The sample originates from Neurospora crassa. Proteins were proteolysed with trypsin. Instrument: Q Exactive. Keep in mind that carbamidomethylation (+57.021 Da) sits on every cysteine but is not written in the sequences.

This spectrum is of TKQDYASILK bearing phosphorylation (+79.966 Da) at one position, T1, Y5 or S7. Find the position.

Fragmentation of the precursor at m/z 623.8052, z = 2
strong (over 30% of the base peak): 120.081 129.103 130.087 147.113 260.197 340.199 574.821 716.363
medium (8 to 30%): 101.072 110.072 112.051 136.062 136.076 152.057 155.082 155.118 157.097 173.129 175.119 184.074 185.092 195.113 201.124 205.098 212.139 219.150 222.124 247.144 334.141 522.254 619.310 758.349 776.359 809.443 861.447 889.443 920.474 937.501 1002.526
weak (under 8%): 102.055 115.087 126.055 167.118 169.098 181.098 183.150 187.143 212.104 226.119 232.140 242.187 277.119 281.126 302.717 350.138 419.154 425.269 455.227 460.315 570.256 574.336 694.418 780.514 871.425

T1 carries the modification: T(+79.97)KQDYASILK. Checked against y6 at 694.418, y7 at 809.443 and y8 at 937.501: T1 fits, no fit for Y5. y6 at 694.418, y7 at 809.443 and y8 at 937.501 can be explained by T1 but not by S7.

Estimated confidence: confident, 99%
Fragment matches: 129.103 is y1-H2O; 147.113 is y1; 130.087 is y1-NH3; 340.199 is b3-H3PO4; 260.197 is y2; 574.821 is precursor-H3PO4++; 212.139 is b2-H3PO4; 889.443 is b8-H3PO4; 809.443 is y7; 776.359 is b7-H3PO4; 136.076 is imm(Y); 937.501 is y8; 920.474 is y8-NH3; 101.072 is imm(Q); 1002.526 is b9-H3PO4; 694.418 is y6; 460.315 is y4; 242.187 is y2-H2O; 455.227 is b4-H3PO4; 350.138 is internal DYA